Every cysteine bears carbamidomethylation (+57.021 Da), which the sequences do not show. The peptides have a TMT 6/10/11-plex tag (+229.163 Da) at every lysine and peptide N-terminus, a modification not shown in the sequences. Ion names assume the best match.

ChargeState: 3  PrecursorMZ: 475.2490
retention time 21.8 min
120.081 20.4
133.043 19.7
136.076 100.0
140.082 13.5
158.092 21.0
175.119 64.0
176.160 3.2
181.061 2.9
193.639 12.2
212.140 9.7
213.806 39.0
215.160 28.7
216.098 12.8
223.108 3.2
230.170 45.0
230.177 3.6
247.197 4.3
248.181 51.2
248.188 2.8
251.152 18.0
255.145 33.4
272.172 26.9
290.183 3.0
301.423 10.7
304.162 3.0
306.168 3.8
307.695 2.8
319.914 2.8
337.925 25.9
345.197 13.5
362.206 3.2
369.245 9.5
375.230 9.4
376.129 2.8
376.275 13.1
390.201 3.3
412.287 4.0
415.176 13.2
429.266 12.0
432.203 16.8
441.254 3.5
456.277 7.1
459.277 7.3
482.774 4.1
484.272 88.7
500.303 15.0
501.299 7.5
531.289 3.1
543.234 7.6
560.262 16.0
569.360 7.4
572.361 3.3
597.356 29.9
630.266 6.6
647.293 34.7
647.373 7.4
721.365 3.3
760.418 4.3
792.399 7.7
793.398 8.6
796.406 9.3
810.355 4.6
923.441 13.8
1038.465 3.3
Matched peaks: 175.119 is y1, 272.172 is y2, 432.203 is y3, 560.262 is y4, 647.293 is y5, 810.355 is y6, 923.441 is y7, 1038.465 is y8, 193.639 is b1++, 501.299 is b2, 251.152 is b2++, 307.695 is b3++, 158.092 is y1-NH3, 255.145 is y2-NH3, 415.176 is y3-NH3, 543.234 is y4-NH3, 630.266 is y5-NH3, 484.272 is b2-NH3, 597.356 is b3-NH3, 760.418 is b4-NH3, 216.098 is int SQ, 376.129 is int SQC, 133.043 is immonium C(cam), 136.076 is immonium Y, 230.170 is intact tag
Match: RDLYSQCPR
Reliability: 99%
Elemental formula: C57[13C]4H99N18[15N]O18S; Calculated monoisotopic mass: 1422.7241 Da; Error: +0.8 ppm; Species: Mus musculus; Observed mass: 1422.725 Da

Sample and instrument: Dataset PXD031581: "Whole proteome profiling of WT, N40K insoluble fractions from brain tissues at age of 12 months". Sample species: Mus musculus. The sample: run type: fraction series; material: hippocampus; time: 12 months of age; extract: RIPA-insoluble fraction (8 M urea, 2% SDS); tmt mix: wild type and N40K transgenic; fraction: 36. The digesting enzyme was trypsin. MS2 spectra: HCD, acquired on Q Exactive HF.